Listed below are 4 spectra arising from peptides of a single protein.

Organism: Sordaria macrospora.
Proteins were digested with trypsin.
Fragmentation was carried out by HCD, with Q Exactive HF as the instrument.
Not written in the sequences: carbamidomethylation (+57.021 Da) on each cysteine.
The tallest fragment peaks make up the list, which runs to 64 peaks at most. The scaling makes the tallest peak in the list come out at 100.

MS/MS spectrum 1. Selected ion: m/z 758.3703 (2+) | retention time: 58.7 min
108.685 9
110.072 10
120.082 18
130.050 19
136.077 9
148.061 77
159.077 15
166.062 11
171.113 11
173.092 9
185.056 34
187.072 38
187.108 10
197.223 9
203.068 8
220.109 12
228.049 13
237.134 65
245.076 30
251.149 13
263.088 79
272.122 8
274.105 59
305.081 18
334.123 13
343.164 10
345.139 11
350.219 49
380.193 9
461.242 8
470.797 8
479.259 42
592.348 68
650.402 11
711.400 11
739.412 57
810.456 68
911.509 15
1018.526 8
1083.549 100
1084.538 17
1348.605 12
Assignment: VHLELFATGDVADE (firm, 99%)
Assigned peaks:
108.685 9 n/a
110.072 10 immonium H
120.082 18 immonium F
130.050 19 y1-H2O
136.077 9 n/a
148.061 77 y1
159.077 15 int(TG)
166.062 11 n/a
171.113 11 int(VA)
173.092 9 int(AT)
185.056 34 n/a
187.072 38 int(AD)
187.108 10 n/a
197.223 9 n/a
203.068 8 n/a
220.109 12 n/a
228.049 13 n/a
237.134 65 b2
245.076 30 y2-H2O
251.149 13 int(HL)
263.088 79 y2
272.122 8 int(GDV)
274.105 59 int(TGD)
305.081 18 n/a
334.123 13 y3
343.164 10 int(GDVA)
345.139 11 int(ATGD)
350.219 49 b3
380.193 9 int(HLE)
461.242 8 int(ELFA)
470.797 8 n/a
479.259 42 b4
592.348 68 b5
650.402 11 n/a
711.400 11 n/a
739.412 57 b6
810.456 68 b7
911.509 15 b8
1018.526 8 n/a
1083.549 100 b10
1084.538 17 n/a
1348.605 12 n/a

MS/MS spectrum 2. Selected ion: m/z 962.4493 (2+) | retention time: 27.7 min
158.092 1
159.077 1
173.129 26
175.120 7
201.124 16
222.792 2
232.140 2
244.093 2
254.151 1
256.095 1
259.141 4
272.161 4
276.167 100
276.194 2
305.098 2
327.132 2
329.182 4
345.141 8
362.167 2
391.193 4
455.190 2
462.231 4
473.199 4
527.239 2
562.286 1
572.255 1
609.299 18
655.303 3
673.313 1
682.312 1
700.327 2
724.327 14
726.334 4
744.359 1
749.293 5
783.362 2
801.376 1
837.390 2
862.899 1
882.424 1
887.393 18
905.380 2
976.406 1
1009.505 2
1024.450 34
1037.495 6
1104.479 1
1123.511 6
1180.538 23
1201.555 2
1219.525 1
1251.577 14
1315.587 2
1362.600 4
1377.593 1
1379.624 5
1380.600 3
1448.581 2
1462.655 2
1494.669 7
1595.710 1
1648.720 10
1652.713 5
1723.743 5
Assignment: TVAGTDQAGVHYDFADTR (firm, 99%)
Assigned peaks:
158.092 1 y1-NH3
159.077 1 int(GT)
173.129 26 a2
175.120 7 y1
201.124 16 b2
222.792 2 n/a
232.140 2 n/a
244.093 2 int(DQ)
254.151 1 b3-H2O
256.095 1 n/a
259.141 4 y2-NH3
272.161 4 b3
276.167 100 y2
276.194 2 n/a
305.098 2 n/a
327.132 2 int(TDQ-H2O)
329.182 4 b4
345.141 8 int(TDQ)
362.167 2 n/a
391.193 4 y3
455.190 2 n/a
462.231 4 y4
473.199 4 n/a
527.239 2 b6-H2O
562.286 1 n/a
572.255 1 n/a
609.299 18 y5
655.303 3 b7-H2O
673.313 1 b7
682.312 1 n/a
700.327 2 n/a
724.327 14 y6
726.334 4 b8-H2O
744.359 1 b8
749.293 5 n/a
783.362 2 b9-H2O
801.376 1 b9
837.390 2 n/a
862.899 1 n/a
882.424 1 b10-H2O
887.393 18 y7
905.380 2 n/a
976.406 1 n/a
1009.505 2 a11
1024.450 34 y8
1037.495 6 b11
1104.479 1 n/a
1123.511 6 y9
1180.538 23 y10
1201.555 2 n/a
1219.525 1 n/a
1251.577 14 y11
1315.587 2 b13
1362.600 4 y12-NH3
1377.593 1 n/a
1379.624 5 y12
1380.600 3 n/a
1448.581 2 n/a
1462.655 2 b14
1494.669 7 y13
1595.710 1 y14
1648.720 10 b16
1652.713 5 y15
1723.743 5 y16

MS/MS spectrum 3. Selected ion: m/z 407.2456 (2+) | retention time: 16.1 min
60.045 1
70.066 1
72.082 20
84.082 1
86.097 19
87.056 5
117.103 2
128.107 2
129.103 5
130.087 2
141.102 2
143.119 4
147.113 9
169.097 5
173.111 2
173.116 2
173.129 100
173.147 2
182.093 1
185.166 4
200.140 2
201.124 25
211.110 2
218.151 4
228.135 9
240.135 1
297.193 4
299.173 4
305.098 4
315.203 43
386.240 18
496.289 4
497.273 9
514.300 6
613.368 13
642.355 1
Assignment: SLVQAPAK (firm, 99%)
Assigned peaks:
60.045 1 a1
70.066 1 immonium P
72.082 20 immonium V
84.082 1 immonium K-NH3
86.097 19 immonium L/I
87.056 5 n/a
117.103 2 n/a
128.107 2 n/a
129.103 5 y1-H2O
130.087 2 y1-NH3
141.102 2 int(AP-CO)
143.119 4 n/a
147.113 9 y1
169.097 5 int(AP)
173.111 2 n/a
173.116 2 n/a
173.129 100 a2
173.147 2 n/a
182.093 1 n/a
185.166 4 n/a
200.140 2 y2-H2O
201.124 25 b2
211.110 2 n/a
218.151 4 y2
228.135 9 int(VQ)
240.135 1 int(APA)
297.193 4 y3-H2O
299.173 4 int(VQA)
305.098 4 n/a
315.203 43 y3
386.240 18 y4
496.289 4 n/a
497.273 9 y5-NH3
514.300 6 y5
613.368 13 y6
642.355 1 n/a

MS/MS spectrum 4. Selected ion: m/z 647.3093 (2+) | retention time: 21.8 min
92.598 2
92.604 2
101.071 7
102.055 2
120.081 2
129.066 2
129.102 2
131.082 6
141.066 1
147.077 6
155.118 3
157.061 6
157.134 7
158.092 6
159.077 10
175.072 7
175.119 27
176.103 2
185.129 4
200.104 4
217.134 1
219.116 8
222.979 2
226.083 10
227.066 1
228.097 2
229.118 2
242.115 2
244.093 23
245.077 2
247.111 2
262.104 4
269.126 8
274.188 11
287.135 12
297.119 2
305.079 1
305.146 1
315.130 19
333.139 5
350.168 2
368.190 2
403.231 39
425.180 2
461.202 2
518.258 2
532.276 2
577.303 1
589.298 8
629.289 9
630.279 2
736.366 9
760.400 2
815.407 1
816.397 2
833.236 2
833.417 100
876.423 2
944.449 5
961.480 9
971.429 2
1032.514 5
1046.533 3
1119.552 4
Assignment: SSSAQPFGEEVR (firm, 99%)
Assigned peaks:
92.598 2 n/a
92.604 2 n/a
101.071 7 immonium Q
102.055 2 immonium E
120.081 2 immonium F
129.066 2 n/a
129.102 2 n/a
131.082 6 int(SA-CO)
141.066 1 int(SA-H2O)
147.077 6 a2
155.118 3 n/a
157.061 6 b2-H2O
157.134 7 n/a
158.092 6 y1-NH3
159.077 10 int(SA)
175.072 7 b2
175.119 27 y1
176.103 2 n/a
185.129 4 n/a
200.104 4 int(AQ)
217.134 1 n/a
219.116 8 n/a
222.979 2 n/a
226.083 10 n/a
227.066 1 n/a
228.097 2 n/a
229.118 2 int(EV)
242.115 2 n/a
244.093 23 b3-H2O
245.077 2 n/a
247.111 2 n/a
262.104 4 b3
269.126 8 int(SAQ-H2O)
274.188 11 y2
287.135 12 int(SAQ)
297.119 2 n/a
305.079 1 n/a
305.146 1 a4
315.130 19 b4-H2O
333.139 5 b4
350.168 2 n/a
368.190 2 n/a
403.231 39 y3
425.180 2 n/a
461.202 2 b5
518.258 2 n/a
532.276 2 y4
577.303 1 n/a
589.298 8 y5
629.289 9 n/a
630.279 2 n/a
736.366 9 y6
760.400 2 n/a
815.407 1 y7-H2O
816.397 2 y7-NH3
833.236 2 n/a
833.417 100 y7
876.423 2 n/a
944.449 5 y8-NH3
961.480 9 y8
971.429 2 n/a
1032.514 5 y9
1046.533 3 n/a
1119.552 4 y10

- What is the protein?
  nitric oxide dioxygenase (SMACR_05696, A0A8S8ZP45).

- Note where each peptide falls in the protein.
  SLVQAPAK (295-302), SSSAQPFGEEVR (313-324), TVAGTDQAGVHYDFADTR (342-359), VHLELFATGDVADE (406-419).

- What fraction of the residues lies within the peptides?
  12% of the protein: 52 of 419 residues.